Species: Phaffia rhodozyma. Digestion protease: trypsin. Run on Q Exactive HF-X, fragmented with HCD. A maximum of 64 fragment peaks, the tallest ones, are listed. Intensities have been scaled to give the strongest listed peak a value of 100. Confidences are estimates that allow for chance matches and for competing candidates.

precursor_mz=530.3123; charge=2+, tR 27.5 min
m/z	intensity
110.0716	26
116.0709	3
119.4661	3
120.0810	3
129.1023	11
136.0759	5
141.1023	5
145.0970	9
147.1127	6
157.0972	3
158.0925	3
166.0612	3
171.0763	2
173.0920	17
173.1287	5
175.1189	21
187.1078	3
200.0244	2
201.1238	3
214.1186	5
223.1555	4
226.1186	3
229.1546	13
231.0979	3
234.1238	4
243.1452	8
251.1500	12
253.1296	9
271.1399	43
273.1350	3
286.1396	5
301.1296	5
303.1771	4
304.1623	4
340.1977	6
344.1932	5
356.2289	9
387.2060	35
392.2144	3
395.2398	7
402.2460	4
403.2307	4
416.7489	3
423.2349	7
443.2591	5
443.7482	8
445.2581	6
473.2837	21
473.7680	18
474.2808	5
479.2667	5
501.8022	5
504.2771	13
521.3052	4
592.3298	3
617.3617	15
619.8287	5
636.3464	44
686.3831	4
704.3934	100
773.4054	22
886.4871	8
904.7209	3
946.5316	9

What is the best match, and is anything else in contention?
LK(+114.04)SLTVER (confidence 99%)

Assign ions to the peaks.
* 175.1189 = y1
* 304.1623 = y2
* 403.2307 = y3
* 504.2771 = y4
* 617.3617 = y5
* 704.3934 = y6
* 946.5316 = y7
* 473.7680 = y7^2+
* 356.2289 = b2
* 443.2591 = b3
* 158.0925 = y1-NH3
* 686.3831 = y6-H2O
* 521.3052 = precursor-H2O^2+

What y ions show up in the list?
y1, y2, y3, y4, y5, y6 and y7.

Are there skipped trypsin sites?
The peptide contains none.

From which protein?
Clathrin assembly protein AP180 and related proteins, contain ENTH domain (A0A0F7SL50), residues 163 to 170.

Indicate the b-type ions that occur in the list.
b2 and b3.